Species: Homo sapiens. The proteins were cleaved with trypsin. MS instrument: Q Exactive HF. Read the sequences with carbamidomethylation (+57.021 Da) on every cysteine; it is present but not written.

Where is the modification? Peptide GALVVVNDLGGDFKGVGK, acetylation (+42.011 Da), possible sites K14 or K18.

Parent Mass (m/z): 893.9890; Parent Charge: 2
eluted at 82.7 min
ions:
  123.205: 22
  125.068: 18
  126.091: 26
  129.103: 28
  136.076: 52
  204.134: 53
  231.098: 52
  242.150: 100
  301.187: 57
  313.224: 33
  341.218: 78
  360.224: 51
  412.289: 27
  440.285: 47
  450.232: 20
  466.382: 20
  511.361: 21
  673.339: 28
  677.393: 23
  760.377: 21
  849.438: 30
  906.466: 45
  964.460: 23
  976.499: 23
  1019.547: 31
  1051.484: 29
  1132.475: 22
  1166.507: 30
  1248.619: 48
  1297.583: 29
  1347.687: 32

With the modification at K14, the peptide reads GALVVVNDLGGDFK[Acetyl]GVGK. The signal assigned to y2 at 204.134 and y4 at 360.224 is compatible with K14 and not with K18.

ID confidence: 0.99
Ion assignments: immonium K(ac)-NH3 = 126.091, y1-H2O = 129.103, y2 = 204.134, b3 = 242.150, a4 = 313.224, b4 = 341.218, y4 = 360.224, a5 = 412.289, b5 = 440.285, y6 = 677.393, y8 = 849.438, y9 = 906.466, y10 = 1019.547, y12 = 1248.619, y13 = 1347.687